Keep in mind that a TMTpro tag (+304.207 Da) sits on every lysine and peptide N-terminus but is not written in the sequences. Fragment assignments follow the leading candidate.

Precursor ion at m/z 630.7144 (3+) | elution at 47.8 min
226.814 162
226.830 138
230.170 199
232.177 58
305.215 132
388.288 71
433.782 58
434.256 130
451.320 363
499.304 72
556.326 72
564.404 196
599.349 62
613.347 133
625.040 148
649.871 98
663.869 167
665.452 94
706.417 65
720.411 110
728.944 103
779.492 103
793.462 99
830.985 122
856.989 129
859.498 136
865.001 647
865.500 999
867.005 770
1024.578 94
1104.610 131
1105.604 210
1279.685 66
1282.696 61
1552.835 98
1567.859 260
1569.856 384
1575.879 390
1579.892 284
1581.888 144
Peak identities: 305.215 -> tag ion, 433.782 -> b2++, 434.256 -> b1+, 451.320 -> y1+, 499.304 -> b3++, 556.326 -> b4++, 564.404 -> y2+, 613.347 -> b5++, 625.040 -> prec-NH3+++, 663.869 -> b6++, 665.452 -> y3+, 720.411 -> b7++, 728.944 -> y7++, 779.492 -> y4+, 1024.578 -> y6+
What it could be: {"EKMNNTLK": "99%"}
Theoretical neutral mass: 1889.1226 Da
Intensity explained: 25%
Backbone bonds with an ion: 7 of 7
Source protein: Malate dehydrogenase (mdh, P61973)
Position in protein: 315-322

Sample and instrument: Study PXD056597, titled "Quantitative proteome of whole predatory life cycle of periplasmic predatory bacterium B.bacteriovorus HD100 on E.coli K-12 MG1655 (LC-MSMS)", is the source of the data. The sample was taken from Bdellovibrio bacteriovorus HD100. Sample conditions: strain: HD100 and K-12 MG1655; material: cell pellet; genotype: wild type; medium: Ca/HEPES buffer. The protein sample was treated with trypsin for digestion. Measurements were performed with Orbitrap Fusion Lumos as the instrument.